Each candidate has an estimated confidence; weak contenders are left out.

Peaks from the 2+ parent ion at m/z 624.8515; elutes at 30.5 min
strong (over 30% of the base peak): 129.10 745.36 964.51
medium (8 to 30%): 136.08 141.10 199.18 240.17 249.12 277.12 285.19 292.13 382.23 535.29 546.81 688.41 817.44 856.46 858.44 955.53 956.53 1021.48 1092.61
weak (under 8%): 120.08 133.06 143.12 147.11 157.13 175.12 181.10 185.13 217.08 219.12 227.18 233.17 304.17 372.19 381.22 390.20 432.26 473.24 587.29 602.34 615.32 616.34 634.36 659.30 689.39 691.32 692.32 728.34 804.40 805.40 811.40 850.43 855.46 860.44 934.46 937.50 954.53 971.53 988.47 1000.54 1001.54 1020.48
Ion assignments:
175.12 → y1 +R
688.41 → y6
817.44 → y7 +E
964.51 → y8 +F
1092.61 → y9 +K
546.81 → y9++
285.19 → b2 +[Carbamidomethyl]-VK
432.26 → b3 +F
129.10 → a1
616.34 → p-NH3++
157.13 → int LA-CO
185.13 → int LA
217.08 → int ES
249.12 → int FE-CO
277.12 → int FE
120.08 → immonium F
Best candidate: [Carbamidomethyl]-VKFESELAIR
Match confidence: 0.75
Could also be: something unlisted (prob. 0.25)

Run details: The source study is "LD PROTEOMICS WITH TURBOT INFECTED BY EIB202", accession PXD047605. Derived from Scophthalmus maximus. The sample: material: liver lipid droplets; time: 48 hours post-injection; treatment: PBS injection (control). Digest: trypsin. The instrument in this experiment was Q Exactive HF; ions were fragmented by HCD.